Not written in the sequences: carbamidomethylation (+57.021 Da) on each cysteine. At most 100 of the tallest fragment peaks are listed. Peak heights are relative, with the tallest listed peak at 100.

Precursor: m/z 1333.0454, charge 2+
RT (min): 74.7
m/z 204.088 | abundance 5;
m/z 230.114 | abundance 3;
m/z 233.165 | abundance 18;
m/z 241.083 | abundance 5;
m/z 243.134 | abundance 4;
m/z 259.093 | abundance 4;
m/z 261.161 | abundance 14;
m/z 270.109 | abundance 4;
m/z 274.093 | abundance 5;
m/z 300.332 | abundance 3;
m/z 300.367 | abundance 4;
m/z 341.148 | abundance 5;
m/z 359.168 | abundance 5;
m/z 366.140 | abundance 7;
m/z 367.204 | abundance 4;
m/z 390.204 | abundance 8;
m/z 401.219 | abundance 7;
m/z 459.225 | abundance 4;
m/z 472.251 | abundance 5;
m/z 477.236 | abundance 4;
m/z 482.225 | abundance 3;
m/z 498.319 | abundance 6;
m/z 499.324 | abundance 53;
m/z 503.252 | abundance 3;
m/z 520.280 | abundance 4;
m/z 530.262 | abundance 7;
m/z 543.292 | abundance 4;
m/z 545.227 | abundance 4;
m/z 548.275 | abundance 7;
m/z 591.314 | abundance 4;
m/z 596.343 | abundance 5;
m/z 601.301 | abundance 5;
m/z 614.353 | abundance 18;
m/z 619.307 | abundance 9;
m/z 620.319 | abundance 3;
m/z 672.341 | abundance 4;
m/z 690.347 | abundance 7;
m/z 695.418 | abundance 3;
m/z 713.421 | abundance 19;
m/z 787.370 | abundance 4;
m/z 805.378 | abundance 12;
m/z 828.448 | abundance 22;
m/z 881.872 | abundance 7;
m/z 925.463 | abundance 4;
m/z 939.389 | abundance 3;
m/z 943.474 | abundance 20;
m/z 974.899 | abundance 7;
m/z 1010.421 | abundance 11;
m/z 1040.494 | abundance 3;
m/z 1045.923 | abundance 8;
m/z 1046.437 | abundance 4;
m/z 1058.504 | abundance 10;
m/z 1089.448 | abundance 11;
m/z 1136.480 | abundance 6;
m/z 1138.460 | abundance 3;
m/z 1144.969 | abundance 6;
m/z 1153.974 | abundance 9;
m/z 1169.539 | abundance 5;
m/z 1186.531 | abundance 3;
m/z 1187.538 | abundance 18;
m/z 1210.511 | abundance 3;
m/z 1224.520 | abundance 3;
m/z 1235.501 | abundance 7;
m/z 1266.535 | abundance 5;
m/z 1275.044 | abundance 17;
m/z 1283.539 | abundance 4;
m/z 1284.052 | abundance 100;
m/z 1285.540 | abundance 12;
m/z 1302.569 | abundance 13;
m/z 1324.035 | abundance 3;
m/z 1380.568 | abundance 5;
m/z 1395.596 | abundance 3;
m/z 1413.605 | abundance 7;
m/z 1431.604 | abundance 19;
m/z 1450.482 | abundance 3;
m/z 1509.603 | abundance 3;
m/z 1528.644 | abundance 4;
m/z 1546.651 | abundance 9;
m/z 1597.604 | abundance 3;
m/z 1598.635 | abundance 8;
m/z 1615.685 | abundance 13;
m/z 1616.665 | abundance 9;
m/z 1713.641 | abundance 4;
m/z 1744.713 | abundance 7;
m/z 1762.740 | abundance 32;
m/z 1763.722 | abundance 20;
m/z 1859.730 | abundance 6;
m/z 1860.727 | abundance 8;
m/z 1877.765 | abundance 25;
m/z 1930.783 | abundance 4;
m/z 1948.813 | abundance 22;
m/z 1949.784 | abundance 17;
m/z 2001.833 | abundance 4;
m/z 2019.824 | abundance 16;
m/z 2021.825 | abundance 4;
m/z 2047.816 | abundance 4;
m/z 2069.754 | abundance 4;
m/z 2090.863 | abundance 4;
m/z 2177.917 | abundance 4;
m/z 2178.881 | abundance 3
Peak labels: y4 at 499.324, y5 at 614.353, y6 at 713.421, y7 at 828.448, y8 at 943.474, y9 at 1058.504, y10 at 1187.538, y11 at 1302.569, y12 at 1431.604, y13 at 1546.651, y14 at 1713.641, y15 at 1860.727, b2 at 261.161, b3 at 390.204, b4 at 477.236, b5 at 548.275, b6 at 619.307, b7 at 690.347, b8 at 805.378, y5-H2O at 596.343, y6-H2O at 695.418, y8-H2O at 925.463, y9-H2O at 1040.494, y10-H2O at 1169.539, y11-NH3 at 1285.540, y12-H2O at 1413.605, y13-H2O at 1528.644, y15-H3PO4 at 1762.740, y15-H3PO4(2+) at 881.872, y16-H3PO4 at 1877.765, y16-H3PO4(2+) at 939.389, y17-H3PO4 at 1948.813, y17-H3PO4(2+) at 974.899, y18-H3PO4 at 2019.824, y18-H3PO4(2+) at 1010.421, y19-H3PO4 at 2090.863, y20-H3PO4 at 2177.917, y20-H3PO4(2+) at 1089.448, y21-H3PO4(2+) at 1153.974, y22-H3PO4(2+) at 1210.511, b4-H2O at 459.225, b5-H2O at 530.262, b6-H2O at 601.301, b7-H2O at 672.341, b8-H2O at 787.370, b11-H3PO4 at 1136.480, b13-H3PO4 at 1380.568, b14-H3PO4 at 1509.603, a2 at 233.165, a5 at 520.280, a6 at 591.314, precursor-H3PO4(2+) at 1284.052, precursor-H2O(2+) at 1324.035, internal SAA at 230.114, internal LE at 243.134
Possible identities:
1. FLESAAADFS(+79.97)DEDEDDDVDGR(+6.02)EK(+4.03) (near certain)
PTMs: phosphorylation on S10, a heavy SILAC label on R21 and a SILAC label on K23
Elemental formula: C100[13C]6H152[2H]4N27O51P
Theoretical neutral mass: 2664.0633 Da
Intensity explained: 71%
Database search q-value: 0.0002
Protein's organism: Homo sapiens
Measured neutral mass: 2664.076 Da

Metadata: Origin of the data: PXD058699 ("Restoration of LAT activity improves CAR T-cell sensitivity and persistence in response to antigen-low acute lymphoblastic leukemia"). This sample is of Homo sapiens origin. Sample details: strain: Jurkat (CD22BBz CAR clone) co-incubated with NALM6; material: cells; time: 15 min co-incubation; extract: phosphopeptides (TiO2 and Fe-NTA enrichment); fraction: high pH fraction 6. Digestion protease: trypsin. MS2 spectra: HCD, acquired on Q Exactive HF-X.